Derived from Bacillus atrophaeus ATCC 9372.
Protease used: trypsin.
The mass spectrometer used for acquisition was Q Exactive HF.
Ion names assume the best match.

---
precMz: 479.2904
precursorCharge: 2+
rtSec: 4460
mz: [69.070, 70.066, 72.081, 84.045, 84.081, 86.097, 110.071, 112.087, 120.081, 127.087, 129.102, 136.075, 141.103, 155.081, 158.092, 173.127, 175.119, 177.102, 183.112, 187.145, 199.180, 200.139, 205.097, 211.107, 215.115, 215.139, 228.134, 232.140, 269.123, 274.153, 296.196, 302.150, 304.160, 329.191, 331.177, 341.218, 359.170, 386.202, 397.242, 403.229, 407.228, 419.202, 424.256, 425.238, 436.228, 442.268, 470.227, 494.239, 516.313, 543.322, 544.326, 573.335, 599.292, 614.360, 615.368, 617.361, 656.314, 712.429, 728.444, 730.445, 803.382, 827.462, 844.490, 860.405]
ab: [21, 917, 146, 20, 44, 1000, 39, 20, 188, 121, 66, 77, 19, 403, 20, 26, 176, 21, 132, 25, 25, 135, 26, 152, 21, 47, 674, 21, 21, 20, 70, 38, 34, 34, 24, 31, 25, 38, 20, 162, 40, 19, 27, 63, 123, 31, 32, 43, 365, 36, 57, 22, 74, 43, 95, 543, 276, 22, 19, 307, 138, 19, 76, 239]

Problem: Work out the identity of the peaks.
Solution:
immonium V	72.081
immonium E-H2O	84.045
immonium L/I	86.097
immonium R-NH3	112.087
y1-NH3	158.092
y1	175.119
int IT-CO	187.145
a2	200.139
b2-NH3	211.107
int IT	215.139
b2	228.134
y2	304.160
b3	341.218
y3-NH3	386.202
y3	403.229
b4-H2O	424.256
b4-NH3	425.238
b4	442.268
y4	516.313
y5	617.361
y6-H2O	712.429
y6	730.445
y7-NH3	827.462
y7	844.490

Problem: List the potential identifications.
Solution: LNITIVER (secure, 99%)